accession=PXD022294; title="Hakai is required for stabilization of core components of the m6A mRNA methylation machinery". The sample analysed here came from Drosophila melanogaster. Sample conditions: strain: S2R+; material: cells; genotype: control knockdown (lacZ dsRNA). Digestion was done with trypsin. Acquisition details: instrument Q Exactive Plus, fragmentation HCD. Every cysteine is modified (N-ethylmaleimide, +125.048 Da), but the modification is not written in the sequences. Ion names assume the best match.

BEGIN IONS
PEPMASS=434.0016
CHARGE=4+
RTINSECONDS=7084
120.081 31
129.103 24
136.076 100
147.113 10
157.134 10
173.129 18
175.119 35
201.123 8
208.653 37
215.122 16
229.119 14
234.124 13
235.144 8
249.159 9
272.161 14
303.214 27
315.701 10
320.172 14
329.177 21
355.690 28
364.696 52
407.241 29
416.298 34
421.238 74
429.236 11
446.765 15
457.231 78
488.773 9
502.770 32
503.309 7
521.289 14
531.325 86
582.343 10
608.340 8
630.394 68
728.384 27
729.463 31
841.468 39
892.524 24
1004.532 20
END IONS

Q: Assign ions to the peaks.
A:
mz,ion
175.119,y(1) +R
303.214,y(2) +K
416.298,y(3) +L
208.653,y(3)++
531.325,y(4) +D
630.394,y(5) +V
315.701,y(5)++
729.463,y(6) +V
892.524,y(7) +Y
446.765,y(7)++
503.309,y(8)++ +L
582.343,y(10)++ +SA
320.172,b(2) +RY
457.231,b(3) +H
229.119,b(3)++
329.177,b(5)++ +IS
728.384,b(6) +A
364.696,b(6)++
841.468,b(7) +L
421.238,b(7)++
1004.532,b(8) +Y
502.770,b(8)++
355.690,b(6)-H2O++
429.236,a(3)
173.129,internal IS-CO
201.123,internal IS
272.161,internal ISA
136.076,imm. Y

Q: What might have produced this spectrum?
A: RYHISALYVVDLKR 99%

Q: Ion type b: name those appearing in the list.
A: b2, b3, b5, b6, b7 and b8.